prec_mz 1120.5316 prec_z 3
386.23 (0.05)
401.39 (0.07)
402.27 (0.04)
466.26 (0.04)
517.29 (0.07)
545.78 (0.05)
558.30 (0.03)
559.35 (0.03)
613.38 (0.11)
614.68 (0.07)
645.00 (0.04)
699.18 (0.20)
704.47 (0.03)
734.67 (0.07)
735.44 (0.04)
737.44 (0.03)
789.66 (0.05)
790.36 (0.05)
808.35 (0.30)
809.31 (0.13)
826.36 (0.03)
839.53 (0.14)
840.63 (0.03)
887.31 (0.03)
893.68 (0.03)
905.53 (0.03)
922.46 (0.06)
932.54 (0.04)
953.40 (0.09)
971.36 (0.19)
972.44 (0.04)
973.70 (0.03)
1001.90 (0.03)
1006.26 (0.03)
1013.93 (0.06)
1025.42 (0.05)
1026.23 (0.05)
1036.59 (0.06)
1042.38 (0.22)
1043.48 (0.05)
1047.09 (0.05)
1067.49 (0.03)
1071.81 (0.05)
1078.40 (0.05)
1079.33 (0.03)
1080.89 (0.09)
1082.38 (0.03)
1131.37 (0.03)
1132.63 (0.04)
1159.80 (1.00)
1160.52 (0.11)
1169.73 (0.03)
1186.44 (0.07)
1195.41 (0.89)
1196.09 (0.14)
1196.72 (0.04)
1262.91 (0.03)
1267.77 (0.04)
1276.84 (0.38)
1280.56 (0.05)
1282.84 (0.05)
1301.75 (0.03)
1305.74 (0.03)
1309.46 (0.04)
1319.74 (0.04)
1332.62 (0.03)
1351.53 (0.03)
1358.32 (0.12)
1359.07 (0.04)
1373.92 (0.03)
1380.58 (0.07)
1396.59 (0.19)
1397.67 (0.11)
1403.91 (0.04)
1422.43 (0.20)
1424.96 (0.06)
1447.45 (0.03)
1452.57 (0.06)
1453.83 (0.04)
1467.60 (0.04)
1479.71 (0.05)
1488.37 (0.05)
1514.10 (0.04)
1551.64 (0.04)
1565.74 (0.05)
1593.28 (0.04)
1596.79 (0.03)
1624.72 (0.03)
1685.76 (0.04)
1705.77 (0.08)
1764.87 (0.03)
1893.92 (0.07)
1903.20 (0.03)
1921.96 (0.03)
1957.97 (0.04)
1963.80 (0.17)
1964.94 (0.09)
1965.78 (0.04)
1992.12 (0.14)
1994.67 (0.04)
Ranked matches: {"(+42.01)-SQQMQYYAPQQQLQQAPAQM(+15.99)NPEPDLLR": 0.99}
Molecular formula: C144H223N41O48S2
Theoretical neutral mass: 3358.5711 Da
Share of listed intensity explained: 59%
Cleavages seen: 15 of 27
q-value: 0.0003
From protein: U-rich RNA-binding protein UBP-2 (TCDM_14059, V5BNA6)
Position in protein: 2-29
Organism: Trypanosoma cruzi
Neutral mass: 3358.573 Da
Order taken from the database: S1-Q3, P9-Q10, Q11-Q14, P17-M20, P22-E23, P24-D25
Matched peaks:
- 1159.80: y20(2+)
- 1195.41: y21(2+)
- 1276.84: y22(2+)
- 808.35: b6
- 1042.38: b8
- 699.18: y12(2+)
- 1422.43: y24(2+)
- 1396.59: y12
- 971.36: b7
- 1963.80: b16
- 839.53: y7
- 809.31: b6 iso1
- 1358.32: y23(2+)
- 1397.67: y12 iso1
- 613.38: y5
- 953.40: y8
- 401.39: y3
- 517.29: b4
- 1047.09: y18(2+)
- 1043.48: b8 iso1
- 1025.42: b8-NH3
- 386.23: b3
- 1593.28: b27(2+)
- 972.44: b7 iso1
- 1467.60: y13
- 840.63: y7 iso1
- 1764.87: b14

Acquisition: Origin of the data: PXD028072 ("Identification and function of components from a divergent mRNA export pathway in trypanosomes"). The sample under study is from Trypanosoma cruzi Dm28c. Experimental condition: strain: Dm28c; treatment: pull-down bait TcSub2. enzyme=trypsin. Instrument used: LTQ Orbitrap XL ETD. Fragment masses are of low resolution, good to about 0.5 m/z.